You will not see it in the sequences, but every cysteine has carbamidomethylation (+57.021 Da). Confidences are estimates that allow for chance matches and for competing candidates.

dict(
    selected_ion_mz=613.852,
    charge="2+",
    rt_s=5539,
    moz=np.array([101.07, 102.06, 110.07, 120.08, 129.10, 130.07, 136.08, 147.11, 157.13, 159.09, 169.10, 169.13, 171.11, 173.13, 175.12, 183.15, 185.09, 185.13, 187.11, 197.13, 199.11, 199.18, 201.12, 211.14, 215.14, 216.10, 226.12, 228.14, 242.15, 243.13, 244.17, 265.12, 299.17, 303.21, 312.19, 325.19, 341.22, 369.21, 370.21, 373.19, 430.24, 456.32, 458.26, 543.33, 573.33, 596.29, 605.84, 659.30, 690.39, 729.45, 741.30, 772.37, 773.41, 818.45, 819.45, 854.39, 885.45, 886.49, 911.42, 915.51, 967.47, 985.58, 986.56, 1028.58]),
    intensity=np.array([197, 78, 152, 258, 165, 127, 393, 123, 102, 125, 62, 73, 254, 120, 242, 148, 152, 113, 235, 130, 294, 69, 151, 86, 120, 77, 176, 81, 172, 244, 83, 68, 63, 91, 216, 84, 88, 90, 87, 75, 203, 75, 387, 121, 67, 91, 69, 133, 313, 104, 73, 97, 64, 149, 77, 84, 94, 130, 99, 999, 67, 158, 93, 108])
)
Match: TPLPQFLPSAR (99%)
PTMs: none; Formula: C57H91N15O15; Calculated mass: 1225.6819 Da; Matched intensity: 41%; Cleavages seen: 7 of 10; Measured neutral mass: 1225.689 Da
Peaks accounted for: imm(Q) (101.07); imm(F) (120.08); a2 (171.11); y1 (175.12); b2 (199.11); b3 (312.19); internal-LPSA (369.21); internal-PQF (373.19); y4 (430.24); y8++ (458.26); y5 (543.33); y6 (690.39); y7 (818.45); y8 (915.51); y9 (1028.58)

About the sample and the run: The sample was digested using trypsin. The technique used to fragment the peptides was HCD.